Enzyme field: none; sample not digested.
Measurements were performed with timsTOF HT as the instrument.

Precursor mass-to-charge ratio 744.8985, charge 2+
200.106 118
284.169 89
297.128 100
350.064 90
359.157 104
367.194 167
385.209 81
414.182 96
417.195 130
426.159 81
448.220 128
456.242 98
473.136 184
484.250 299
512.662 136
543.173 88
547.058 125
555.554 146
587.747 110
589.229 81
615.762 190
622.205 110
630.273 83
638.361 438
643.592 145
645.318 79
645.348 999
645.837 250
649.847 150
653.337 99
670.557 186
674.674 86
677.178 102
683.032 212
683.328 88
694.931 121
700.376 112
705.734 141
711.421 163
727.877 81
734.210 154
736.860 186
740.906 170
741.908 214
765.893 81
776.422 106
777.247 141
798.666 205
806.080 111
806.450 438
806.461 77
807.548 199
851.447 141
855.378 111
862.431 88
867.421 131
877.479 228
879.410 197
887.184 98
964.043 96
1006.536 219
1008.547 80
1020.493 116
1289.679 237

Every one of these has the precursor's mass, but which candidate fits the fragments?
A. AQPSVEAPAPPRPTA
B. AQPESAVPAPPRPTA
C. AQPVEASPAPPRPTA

A - AQPSVEAPAPPRPTA. Matched b and y ions by option: 10 for A, 8 for B and 8 for C.

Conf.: 99%
What each peak is:
b2 200.106
y6 638.361
y13(2+) 645.348
b13(2+) 649.847
b7 683.328
b14(2+) 700.376
y8 806.450
y9 877.479
y10 1006.536
y13 1289.679